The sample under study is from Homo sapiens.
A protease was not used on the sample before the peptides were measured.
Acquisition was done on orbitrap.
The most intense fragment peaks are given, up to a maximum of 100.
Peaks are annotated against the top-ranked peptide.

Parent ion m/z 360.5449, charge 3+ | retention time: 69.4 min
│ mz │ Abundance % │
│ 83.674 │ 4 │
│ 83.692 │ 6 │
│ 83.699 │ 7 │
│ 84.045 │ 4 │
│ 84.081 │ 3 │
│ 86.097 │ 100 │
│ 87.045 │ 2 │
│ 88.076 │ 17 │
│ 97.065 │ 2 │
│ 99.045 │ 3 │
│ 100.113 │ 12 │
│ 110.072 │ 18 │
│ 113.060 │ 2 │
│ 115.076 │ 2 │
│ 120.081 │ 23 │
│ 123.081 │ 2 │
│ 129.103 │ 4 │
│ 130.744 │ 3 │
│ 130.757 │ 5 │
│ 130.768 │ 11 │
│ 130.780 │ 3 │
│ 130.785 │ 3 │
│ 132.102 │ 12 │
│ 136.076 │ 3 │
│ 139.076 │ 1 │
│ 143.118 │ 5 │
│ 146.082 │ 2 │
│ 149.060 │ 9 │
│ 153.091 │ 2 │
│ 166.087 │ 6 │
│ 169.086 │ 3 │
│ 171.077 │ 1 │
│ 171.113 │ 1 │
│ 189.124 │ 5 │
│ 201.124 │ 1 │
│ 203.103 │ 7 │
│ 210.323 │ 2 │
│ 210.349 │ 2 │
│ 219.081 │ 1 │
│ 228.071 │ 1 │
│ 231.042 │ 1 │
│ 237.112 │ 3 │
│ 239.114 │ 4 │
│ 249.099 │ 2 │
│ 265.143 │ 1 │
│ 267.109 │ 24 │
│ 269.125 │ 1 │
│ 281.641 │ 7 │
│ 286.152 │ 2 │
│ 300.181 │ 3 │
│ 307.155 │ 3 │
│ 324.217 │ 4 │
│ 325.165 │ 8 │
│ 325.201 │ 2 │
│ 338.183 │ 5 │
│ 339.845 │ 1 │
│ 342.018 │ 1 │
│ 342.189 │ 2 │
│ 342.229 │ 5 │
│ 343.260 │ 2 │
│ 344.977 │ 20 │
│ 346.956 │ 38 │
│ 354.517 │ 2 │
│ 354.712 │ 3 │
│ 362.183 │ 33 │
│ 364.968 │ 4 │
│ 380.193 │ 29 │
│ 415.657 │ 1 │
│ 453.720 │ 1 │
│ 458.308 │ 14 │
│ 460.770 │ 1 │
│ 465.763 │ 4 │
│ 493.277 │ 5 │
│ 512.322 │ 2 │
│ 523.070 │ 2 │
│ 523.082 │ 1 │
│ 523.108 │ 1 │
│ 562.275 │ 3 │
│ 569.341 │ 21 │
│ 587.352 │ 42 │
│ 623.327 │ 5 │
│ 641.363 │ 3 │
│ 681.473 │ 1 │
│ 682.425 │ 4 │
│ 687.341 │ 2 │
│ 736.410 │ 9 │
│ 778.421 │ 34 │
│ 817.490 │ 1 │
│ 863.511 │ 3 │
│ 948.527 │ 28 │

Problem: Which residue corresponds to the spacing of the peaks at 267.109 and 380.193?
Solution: The step is 113.084; leucine or isoleucine (L/I) has residue mass 113.084 and matches it.

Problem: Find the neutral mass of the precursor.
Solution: A neutral mass of 1078.613 Da follows from (m/z − 1.00728) × 3.

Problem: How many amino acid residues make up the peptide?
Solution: Residues: 9.

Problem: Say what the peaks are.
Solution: 84.045 -> imm. E-H2O; 86.097 -> imm. L/I; 110.072 -> imm. H; 132.102 -> y1; 171.113 -> y2-H2O; 189.124 -> y2; 239.114 -> a2; 249.099 -> b2-H2O; 267.109 -> b2; 286.152 -> internal ER; 362.183 -> b3-H2O; 380.193 -> b3; 458.308 -> y4; 465.763 -> b8-H2O^2; 493.277 -> b4; 512.322 -> internal LLER; 569.341 -> y5-H2O; 587.352 -> y5; 682.425 -> y6-H2O; 778.421 -> b6; 948.527 -> b8

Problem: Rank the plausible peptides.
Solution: HELLERIGL
Conf.: 0.99

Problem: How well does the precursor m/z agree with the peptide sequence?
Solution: Error -0.6 ppm vs. calculated m/z 360.5451.